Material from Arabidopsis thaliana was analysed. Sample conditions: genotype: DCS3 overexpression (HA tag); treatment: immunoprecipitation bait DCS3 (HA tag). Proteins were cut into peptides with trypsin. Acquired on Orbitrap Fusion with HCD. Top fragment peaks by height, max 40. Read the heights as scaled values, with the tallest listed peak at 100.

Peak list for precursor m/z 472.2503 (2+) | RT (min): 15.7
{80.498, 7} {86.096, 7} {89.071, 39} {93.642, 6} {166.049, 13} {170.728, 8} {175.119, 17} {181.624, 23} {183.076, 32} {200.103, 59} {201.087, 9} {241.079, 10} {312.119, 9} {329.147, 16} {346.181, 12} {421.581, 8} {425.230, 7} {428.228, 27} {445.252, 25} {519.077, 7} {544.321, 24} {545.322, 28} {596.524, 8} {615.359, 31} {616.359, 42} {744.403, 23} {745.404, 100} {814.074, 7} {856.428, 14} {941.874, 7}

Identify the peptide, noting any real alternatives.
AQEAVVNGR, probability 0.99

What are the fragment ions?
200.103 = b2, 183.076 = b2-17, 615.359 = y6, 428.228 = y4-17, 445.252 = y4, 544.321 = y5, 744.403 = y7, 175.119 = y1, 329.147 = b3, 346.181 = y3, 201.087 = int EA, 312.119 = b3-17

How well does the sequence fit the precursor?
A theoretical m/z of 472.2514 puts the error at -2.4 ppm.

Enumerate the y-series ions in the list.
y1, y3, y4, y5, y6 and y7.